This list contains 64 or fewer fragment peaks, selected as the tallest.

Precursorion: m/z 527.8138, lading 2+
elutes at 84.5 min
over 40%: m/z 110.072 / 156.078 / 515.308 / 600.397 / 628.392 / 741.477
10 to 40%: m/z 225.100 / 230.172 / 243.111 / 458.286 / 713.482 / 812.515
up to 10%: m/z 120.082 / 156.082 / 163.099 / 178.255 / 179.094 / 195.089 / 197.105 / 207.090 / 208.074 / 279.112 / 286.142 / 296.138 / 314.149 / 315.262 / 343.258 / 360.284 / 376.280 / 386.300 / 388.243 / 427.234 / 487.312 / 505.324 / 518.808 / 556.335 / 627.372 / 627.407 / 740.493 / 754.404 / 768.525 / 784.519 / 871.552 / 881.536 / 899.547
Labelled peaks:
ion	m/z
y1	156.078
y2	243.111
y3	314.149
y4	427.234
b1	343.258
b2	458.286
b3	515.308
b4	628.392
b5	741.477
b6	812.515
b7	899.547
y2-18	225.100
y3-18	296.138
b7-18	881.536
a1	315.262
a3	487.312
a4	600.397
a5	713.482
a6	784.519
a7	871.552
precursor-18^2	518.808
int. DGL	286.142
immonium H	110.072
cleaved tag	230.172
Proposed peptide: [TMT6plex]-IDGLIASH
Reliability: 0.99
Error: +10.3 ppm | Matched intensity: 94% | Backbone bonds with an ion: 7 of 7 | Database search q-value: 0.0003 | Protein match: VanW family protein (Dhaf_4437, B8FVP0) | Taxon: Desulfitobacterium hafniense | Measured neutral mass: 1053.613 Da | Residues the ladder does not order: none

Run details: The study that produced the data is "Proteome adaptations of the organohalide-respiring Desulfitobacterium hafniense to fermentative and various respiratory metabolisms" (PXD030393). The sample comes from Desulfitobacterium hafniense DCB-2. Conditions of this sample: strain: DCB-2; material: cells; extract: OFF-Gel peptide fraction; fraction: 05. The digest was prepared with trypsin. Instrument: Orbitrap Fusion Lumos; fragmentation: HCD.